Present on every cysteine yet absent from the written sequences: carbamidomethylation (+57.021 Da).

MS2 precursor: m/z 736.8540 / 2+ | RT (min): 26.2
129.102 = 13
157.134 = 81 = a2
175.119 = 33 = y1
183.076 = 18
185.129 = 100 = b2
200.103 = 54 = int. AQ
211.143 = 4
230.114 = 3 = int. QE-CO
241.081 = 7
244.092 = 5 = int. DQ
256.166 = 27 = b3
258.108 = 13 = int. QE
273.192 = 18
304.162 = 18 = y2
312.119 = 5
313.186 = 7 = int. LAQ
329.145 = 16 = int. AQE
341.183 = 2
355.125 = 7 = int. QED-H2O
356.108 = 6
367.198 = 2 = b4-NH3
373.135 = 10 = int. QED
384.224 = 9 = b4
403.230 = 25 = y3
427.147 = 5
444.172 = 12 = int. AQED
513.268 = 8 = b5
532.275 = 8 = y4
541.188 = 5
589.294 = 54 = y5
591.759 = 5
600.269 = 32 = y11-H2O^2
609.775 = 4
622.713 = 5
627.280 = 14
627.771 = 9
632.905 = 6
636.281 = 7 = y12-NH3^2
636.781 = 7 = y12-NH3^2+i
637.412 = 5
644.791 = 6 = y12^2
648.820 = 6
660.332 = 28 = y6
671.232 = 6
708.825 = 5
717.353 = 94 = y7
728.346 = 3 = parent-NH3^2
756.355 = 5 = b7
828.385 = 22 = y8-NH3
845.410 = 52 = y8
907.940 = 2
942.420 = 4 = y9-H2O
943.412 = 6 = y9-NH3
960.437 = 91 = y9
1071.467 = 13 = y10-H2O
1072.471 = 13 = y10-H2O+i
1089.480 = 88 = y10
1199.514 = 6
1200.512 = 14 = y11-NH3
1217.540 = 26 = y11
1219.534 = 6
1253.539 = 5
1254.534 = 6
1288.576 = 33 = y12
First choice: ALAQEDQGAGEVER
Posterior probability: 0.99
PTMs: none; Monoisotopic mass: 1471.6903 Da; Precursor error: +2.1 ppm; Intensity explained: 86%; Protein match: Spectrin beta chain, non-erythrocytic 2 (SPTBN2, O15020); Position in protein: 1448-1461; Neutral mass: 1471.693 Da

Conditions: The study covers Homo sapiens and Mus musculus. Recorded for this sample: strain: hiPSC-derived induced neurons; material: induced neurons; time: 3 weeks; extract: postsynaptic density fraction. For digestion, trypsin was used. Instrument: Q Exactive, HCD.